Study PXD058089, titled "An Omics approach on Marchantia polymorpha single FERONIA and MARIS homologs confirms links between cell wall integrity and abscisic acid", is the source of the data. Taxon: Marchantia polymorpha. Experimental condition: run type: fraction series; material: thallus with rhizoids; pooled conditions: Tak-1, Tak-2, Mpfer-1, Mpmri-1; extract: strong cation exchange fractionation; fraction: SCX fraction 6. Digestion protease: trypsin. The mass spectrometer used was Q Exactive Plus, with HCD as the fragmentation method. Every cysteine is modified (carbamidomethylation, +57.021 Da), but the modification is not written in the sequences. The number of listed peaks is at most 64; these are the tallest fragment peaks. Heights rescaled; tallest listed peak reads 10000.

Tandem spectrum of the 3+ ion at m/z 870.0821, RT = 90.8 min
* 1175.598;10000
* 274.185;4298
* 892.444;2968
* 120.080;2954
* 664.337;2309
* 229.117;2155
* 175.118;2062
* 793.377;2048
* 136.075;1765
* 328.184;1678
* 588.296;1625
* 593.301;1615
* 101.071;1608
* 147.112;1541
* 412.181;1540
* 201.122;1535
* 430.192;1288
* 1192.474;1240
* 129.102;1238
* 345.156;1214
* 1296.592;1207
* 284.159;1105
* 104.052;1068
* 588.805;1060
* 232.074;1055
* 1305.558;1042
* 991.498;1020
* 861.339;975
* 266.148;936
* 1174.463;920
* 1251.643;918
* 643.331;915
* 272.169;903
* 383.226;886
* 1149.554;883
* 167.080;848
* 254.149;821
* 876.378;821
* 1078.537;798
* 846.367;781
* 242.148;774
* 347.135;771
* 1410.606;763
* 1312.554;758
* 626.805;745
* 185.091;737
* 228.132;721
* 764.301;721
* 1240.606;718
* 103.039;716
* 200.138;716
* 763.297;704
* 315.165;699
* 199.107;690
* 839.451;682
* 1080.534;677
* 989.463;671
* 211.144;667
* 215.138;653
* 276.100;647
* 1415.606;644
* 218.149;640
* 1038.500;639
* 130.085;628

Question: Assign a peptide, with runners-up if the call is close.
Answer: SGSPTPDGFTMNIQPSVVEAGFDVR
Reliability: 99%

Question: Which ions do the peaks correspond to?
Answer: 101.07 immonium Q | 104.05 immonium M | 120.08 immonium F | 167.08 int. SP-H2O | 175.12 y1 | 185.09 int. SP | 199.11 int. PT | 200.14 int. NI-CO | 201.12 int. VE-CO | 228.13 int. NI | 229.12 int. VE | 242.15 int. IQ | 266.15 int. PSV-H2O | 274.19 y2 | 284.16 int. PSV | 328.18 int. VVE | 347.14 int. TMN | 383.23 int. PSVV | 412.18 b5-H2O | 430.19 b5 | 588.30 y11++ | 593.30 y5 | 643.33 y12-H2O++ | 664.34 y6 | 793.38 y7 | 846.37 b9 | 892.44 y8 | 991.50 y9 | 1078.54 y10 | 1174.46 b12-H2O | 1175.60 y11 | 1192.47 b12 | 1305.56 b13 | 1415.61 b14-H2O

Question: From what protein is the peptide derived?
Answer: N-acyl-L-amino-acid amidohydrolase (AXG93_369s1420, A0A176VSP2), residues 284 to 308; the same sequence is also encoded elsewhere (other genes: 1).